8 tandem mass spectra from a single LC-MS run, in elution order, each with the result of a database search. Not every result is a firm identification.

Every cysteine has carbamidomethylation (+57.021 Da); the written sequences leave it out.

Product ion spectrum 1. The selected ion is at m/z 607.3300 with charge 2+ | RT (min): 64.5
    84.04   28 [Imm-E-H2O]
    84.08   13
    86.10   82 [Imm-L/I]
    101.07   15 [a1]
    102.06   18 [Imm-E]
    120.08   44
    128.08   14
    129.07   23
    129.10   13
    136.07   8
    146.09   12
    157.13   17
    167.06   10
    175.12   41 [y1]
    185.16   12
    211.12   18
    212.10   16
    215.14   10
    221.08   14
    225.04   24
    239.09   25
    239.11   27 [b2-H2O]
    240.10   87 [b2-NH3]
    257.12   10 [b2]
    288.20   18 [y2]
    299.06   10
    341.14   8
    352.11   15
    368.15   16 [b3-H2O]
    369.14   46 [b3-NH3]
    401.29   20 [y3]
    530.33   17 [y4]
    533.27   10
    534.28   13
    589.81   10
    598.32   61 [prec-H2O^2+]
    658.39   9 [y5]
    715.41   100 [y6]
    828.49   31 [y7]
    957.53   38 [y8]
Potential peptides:
* QQELGQELLR (near certain)
Precursor mass error: -0.7 ppm
Protein: Alpha-ketoglutarate-dependent dioxygenase alkB homolog 4 (ALKBH4, Q9NXW9)
Protein's organism: Homo sapiens
Measured neutral mass: 1212.645 Da

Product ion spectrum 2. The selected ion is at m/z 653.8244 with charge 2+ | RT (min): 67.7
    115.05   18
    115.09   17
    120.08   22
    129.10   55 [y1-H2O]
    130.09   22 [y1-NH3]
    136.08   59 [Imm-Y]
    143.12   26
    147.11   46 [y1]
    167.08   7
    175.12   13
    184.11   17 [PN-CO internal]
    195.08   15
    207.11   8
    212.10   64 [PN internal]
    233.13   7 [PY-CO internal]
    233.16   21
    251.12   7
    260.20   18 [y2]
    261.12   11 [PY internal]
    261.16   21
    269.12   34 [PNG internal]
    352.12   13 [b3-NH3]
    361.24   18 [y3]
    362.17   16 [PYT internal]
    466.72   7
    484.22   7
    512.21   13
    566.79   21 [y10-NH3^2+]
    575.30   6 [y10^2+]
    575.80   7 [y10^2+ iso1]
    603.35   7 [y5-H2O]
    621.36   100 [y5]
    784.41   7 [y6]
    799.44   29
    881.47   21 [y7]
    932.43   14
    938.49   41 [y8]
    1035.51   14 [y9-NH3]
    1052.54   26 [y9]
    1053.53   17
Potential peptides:
* [Carbamyl]-NPNGPYPYTLK (near certain)
Precursor mass error: -0.8 ppm
Protein: Heterogeneous nuclear ribonucleoprotein L (HNRNPL, P14866)
Protein's organism: Homo sapiens
Measured neutral mass: 1305.634 Da

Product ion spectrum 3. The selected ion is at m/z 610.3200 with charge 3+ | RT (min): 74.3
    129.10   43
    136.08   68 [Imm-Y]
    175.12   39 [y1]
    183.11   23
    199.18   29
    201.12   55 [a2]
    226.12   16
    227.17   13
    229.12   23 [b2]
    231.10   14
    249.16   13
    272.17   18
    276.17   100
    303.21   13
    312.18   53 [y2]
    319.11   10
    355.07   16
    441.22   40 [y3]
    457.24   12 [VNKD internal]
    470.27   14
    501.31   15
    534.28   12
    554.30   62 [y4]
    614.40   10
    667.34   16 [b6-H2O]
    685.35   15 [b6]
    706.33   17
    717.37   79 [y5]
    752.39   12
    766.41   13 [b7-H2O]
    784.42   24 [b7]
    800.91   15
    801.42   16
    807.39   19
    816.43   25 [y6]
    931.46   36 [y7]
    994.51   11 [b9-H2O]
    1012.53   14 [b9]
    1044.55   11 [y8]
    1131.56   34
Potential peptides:
* EVVNKDVLDVYIEHR picked at isotope +1 (very likely)
Protein: DNA replication licensing factor MCM7 (MCM7, P33993)
Protein's organism: Homo sapiens
Measured neutral mass: 1827.938 Da (M+1 peak)

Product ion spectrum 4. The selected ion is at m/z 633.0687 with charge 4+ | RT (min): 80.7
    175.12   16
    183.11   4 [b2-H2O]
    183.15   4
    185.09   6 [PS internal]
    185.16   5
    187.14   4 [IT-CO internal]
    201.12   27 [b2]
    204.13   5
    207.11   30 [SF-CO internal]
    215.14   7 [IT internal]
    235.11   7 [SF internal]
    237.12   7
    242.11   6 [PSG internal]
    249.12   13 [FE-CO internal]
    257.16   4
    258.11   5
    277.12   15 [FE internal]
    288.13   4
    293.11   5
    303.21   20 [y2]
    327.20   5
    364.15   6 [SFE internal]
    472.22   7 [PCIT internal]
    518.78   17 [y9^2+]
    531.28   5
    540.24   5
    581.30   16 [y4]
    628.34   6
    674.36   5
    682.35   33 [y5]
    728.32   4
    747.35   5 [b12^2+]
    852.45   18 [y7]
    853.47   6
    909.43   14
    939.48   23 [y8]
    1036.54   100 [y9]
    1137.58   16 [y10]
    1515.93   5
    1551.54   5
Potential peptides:
* ISFELM[Oxidation]REPCITPSGITYDRK (very likely)
Precursor mass error: +2.1 ppm
Protein: E3 ubiquitin-protein ligase CHIP (STUB1, Q9UNE7)
Protein's organism: Homo sapiens
Measured neutral mass: 2528.246 Da

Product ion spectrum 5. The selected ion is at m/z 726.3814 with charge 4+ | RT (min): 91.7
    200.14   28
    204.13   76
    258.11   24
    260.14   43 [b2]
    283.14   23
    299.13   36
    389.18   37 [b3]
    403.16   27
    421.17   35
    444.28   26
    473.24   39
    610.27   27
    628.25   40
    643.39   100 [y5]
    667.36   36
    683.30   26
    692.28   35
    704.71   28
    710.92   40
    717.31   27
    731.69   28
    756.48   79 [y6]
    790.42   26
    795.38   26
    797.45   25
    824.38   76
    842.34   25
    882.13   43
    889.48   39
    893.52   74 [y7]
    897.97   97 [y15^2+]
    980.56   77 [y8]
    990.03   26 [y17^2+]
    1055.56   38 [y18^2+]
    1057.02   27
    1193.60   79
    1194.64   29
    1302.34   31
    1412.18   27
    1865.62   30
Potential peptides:
* MKEQYLMAISDKDQQLSHLQNLIR (very likely)
Precursor mass error: +4.3 ppm
Protein: Golgin subfamily B member 1 (GOLGB1, Q14789)
Protein's organism: Homo sapiens
Measured neutral mass: 2901.496 Da

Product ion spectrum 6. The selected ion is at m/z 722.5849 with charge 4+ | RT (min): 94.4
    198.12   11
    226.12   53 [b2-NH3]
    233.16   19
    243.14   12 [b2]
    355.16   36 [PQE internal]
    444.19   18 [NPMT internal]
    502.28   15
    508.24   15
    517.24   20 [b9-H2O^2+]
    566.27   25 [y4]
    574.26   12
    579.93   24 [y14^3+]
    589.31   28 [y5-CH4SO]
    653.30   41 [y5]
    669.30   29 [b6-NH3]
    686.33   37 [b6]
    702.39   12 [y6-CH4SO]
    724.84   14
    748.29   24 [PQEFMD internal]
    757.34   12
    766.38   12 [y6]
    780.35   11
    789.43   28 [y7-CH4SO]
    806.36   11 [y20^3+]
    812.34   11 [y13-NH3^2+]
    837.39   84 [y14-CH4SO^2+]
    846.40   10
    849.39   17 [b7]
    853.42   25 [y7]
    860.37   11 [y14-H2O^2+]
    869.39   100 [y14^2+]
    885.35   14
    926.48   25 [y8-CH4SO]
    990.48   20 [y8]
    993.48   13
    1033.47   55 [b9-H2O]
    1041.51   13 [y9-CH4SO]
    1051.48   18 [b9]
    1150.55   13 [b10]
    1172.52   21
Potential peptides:
* KNPMTNYTTVPQEFMDHSISPFM[Oxidation]R (very likely)
Precursor mass error: -1.2 ppm
Protein: Sulfotransferase 1A1 (SULT1A1, P50225)
Protein's organism: Homo sapiens
Measured neutral mass: 2886.310 Da

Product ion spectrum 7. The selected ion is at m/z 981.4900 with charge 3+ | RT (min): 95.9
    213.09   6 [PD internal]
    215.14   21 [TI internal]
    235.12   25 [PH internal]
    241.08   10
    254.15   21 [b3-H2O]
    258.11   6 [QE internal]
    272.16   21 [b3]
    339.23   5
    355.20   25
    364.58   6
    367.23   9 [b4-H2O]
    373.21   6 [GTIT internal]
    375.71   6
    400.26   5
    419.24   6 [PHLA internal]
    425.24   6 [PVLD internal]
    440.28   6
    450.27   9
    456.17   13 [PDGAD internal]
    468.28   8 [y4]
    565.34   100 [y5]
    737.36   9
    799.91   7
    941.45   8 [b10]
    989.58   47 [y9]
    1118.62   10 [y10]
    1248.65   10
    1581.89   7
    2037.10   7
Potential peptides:
* LGTITPDGADVYSFQEEEPVLDPHLAK picked at isotope +1 (toss-up)
Measured neutral mass: 2941.448 Da (M+1 peak)

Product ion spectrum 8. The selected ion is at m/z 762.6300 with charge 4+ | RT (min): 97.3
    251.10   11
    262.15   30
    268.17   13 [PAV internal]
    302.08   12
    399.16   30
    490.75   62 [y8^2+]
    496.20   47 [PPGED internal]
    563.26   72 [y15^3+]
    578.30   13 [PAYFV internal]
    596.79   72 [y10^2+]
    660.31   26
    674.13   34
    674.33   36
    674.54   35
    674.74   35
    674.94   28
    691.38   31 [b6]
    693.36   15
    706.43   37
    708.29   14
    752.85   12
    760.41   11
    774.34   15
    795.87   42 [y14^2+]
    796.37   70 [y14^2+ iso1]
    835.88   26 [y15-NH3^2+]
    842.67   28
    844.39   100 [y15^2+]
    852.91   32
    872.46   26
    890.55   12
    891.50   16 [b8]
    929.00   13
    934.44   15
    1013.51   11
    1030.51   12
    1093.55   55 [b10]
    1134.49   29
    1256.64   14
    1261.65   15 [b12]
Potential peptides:
* IPAYFVTVSDPAVPPGEDPDGRYWVSGR (very likely)
Precursor mass error: +2.8 ppm
Protein: Valine--tRNA ligase (VARS1, P26640)
Protein's organism: Homo sapiens
Measured neutral mass: 3046.491 Da

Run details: Source organism: Homo sapiens. Recorded for this sample: material: cultured cells; fraction: HILIC fraction 11. Digestion: trypsin. Fragmented using HCD.